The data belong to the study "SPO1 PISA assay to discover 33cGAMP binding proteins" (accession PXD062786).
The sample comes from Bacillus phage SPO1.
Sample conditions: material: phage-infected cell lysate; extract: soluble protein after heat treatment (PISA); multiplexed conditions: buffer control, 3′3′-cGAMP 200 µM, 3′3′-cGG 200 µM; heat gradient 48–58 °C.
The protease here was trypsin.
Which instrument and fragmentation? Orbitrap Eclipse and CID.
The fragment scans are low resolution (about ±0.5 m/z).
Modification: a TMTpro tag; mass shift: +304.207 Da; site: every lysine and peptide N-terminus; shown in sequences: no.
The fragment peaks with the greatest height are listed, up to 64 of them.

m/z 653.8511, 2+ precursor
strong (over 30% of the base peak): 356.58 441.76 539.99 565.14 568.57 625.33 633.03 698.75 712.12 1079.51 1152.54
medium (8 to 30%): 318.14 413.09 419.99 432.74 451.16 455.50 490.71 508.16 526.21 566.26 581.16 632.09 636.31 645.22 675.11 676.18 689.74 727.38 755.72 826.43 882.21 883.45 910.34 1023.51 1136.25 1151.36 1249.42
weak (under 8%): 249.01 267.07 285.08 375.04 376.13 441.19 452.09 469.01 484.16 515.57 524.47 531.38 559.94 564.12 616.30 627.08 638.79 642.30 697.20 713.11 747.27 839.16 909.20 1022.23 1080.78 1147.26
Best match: AAIDYAIEH - 75%
Observed mass: 1305.688 Da
Peak assignments: {"285.08": "y2", "632.09": "y5", "747.27": "y6", "267.07": "y2-H2O", "451.16": "y4-H2O", "452.09": "y4-H2O isotope"}